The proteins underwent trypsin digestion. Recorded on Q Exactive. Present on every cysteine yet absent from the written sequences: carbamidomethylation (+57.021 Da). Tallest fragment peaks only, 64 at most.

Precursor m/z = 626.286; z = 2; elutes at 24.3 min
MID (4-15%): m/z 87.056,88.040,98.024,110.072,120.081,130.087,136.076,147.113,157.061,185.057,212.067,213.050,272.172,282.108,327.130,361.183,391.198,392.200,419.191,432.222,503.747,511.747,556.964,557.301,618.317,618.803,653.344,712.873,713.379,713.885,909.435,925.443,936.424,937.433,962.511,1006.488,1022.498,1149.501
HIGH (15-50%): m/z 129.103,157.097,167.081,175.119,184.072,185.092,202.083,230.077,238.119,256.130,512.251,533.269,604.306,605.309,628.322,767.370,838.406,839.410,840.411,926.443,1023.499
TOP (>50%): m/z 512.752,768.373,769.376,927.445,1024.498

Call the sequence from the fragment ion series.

With m/z 626.286 and charge 2+, the precursor has a neutral mass of 1250.557 Da.

y series read C-terminus first; origin at water plus a proton (19.018):
y1 175.119: +156.101 = R
y? 361.183: +186.064 = possibly W, or A + D, or E + G
y? 432.222: +71.039 = A
y? 533.269: +101.047 = T
y? 604.306: +71.037 = A
y? 767.370: +163.064 = Y
y? 838.406: +71.036 = A
y? 925.443: +87.037 = S
y? 1022.498: +97.055 = P
Subtracting the last y ion from MH+: 229.07 = possibly D + N

b ladder, starting at 1.007 for a proton, read from the N-terminus:
b2 230.077: +229.070 = possibly D + N
b3 327.130: +97.053 = P

Result: {229.070}PSAYATA{186.064}R, incomplete where a mass is shown.

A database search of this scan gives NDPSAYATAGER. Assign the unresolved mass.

Gap 229.070 -> ND (229.070)
Gap 186.064 -> GE (186.064)
The peptide's calculated mass is 1250.553 Da.

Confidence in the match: secure
Explained peaks: 87.056 is a1, 88.040 is immonium D, 136.076 is immonium Y, 175.119 is y1, 202.083 is a2, 212.067 is b2-H2O, 213.050 is b2-NH3, 230.077 is b2, 238.119 is internal PSA-H2O, 256.130 is internal PSA, 327.130 is b3, 361.183 is y3, 419.191 is internal PSAY, 432.222 is y4, 511.747 is y10++, 533.269 is y5, 604.306 is y6, 767.370 is y7, 838.406 is y8, 925.443 is y9, 1022.498 is y10